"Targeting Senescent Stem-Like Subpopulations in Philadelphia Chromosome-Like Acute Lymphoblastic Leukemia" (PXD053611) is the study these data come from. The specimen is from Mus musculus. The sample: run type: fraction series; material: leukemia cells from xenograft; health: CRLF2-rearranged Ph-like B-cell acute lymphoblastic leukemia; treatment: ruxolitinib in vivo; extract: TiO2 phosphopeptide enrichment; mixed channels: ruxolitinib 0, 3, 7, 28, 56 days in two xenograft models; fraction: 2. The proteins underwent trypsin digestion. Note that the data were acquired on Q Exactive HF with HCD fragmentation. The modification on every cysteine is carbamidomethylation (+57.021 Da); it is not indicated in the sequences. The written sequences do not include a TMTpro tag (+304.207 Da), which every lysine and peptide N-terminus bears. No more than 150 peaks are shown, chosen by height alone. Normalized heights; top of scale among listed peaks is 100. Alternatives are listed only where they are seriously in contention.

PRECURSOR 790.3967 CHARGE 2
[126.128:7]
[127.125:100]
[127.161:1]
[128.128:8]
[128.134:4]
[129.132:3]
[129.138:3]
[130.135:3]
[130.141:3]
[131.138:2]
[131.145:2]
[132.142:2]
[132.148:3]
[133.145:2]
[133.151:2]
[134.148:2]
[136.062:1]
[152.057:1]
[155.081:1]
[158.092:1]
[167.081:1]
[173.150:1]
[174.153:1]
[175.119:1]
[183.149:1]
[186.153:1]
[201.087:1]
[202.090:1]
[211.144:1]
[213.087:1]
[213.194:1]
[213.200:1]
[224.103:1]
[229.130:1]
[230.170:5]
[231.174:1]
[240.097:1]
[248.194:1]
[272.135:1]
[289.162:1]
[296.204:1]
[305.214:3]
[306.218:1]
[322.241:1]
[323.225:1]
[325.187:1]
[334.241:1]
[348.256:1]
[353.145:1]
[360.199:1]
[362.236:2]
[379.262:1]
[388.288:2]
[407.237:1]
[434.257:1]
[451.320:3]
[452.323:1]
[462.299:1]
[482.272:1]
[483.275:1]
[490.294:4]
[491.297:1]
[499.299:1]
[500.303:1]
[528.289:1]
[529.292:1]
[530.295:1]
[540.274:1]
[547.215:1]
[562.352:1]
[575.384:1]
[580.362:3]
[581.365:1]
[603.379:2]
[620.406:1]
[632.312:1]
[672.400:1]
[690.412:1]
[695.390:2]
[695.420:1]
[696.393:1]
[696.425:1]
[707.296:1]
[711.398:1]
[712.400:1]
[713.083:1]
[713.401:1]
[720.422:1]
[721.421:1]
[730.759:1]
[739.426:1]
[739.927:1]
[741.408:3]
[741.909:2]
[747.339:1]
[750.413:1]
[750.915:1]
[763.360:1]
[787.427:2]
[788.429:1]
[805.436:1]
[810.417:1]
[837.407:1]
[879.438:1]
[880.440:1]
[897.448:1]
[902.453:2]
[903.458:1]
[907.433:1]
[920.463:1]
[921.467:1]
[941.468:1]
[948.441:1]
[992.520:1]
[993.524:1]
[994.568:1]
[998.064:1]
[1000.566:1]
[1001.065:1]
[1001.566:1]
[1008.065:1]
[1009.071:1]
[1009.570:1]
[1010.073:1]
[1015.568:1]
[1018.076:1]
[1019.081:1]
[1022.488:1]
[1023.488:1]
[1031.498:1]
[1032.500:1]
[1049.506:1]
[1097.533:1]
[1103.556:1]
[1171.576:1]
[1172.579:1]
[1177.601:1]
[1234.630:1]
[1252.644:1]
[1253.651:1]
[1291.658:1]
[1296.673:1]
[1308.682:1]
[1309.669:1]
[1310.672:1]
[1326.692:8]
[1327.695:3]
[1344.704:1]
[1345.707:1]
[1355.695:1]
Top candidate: GQLS(ph)DDEK
Est. probability: 0.99
Runners-up: none in contention
Mods: phosphorylation on S4
Theoretical neutral mass: 1578.7788 Da
Mass error: +0.1 ppm
Backbone bonds with an ion: 7 of 7
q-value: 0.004
From protein: Myosin-11 (Myh11, O08638)
Residues: 5-12
Observed mass: 1578.779 Da
Fragment annotation:
126.128 reporter ion
127.125 reporter ion
128.128 reporter ion
128.134 reporter ion
129.132 reporter ion
129.138 reporter ion
130.135 reporter ion
130.141 reporter ion
131.138 reporter ion
131.145 reporter ion
132.142 reporter ion
132.148 reporter ion
133.145 reporter ion
133.151 reporter ion
134.148 reporter ion
305.214 whole tag
306.218 whole tag iso1
334.241 a1
362.236 b1
451.320 y1
452.323 y1 iso1
462.299 a2
490.294 b2
491.297 b2 iso1
562.352 y2-H2O
575.384 a3
580.362 y2
581.365 y2 iso1
603.379 b3
672.400 b4-H3PO4
695.390 y3
696.393 y3 iso1
741.408 precursor-H3PO4++
741.909 precursor-H3PO4++ iso1
787.427 b5-H3PO4
788.429 b5-H3PO4 iso1
810.417 y4
879.438 y5-H3PO4
880.440 y5-H3PO4 iso1
902.453 b6-H3PO4
903.458 b6-H3PO4 iso1
992.520 y6-H3PO4
993.524 y6-H3PO4 iso1
1031.498 b7-H3PO4
1032.500 b7-H3PO4 iso1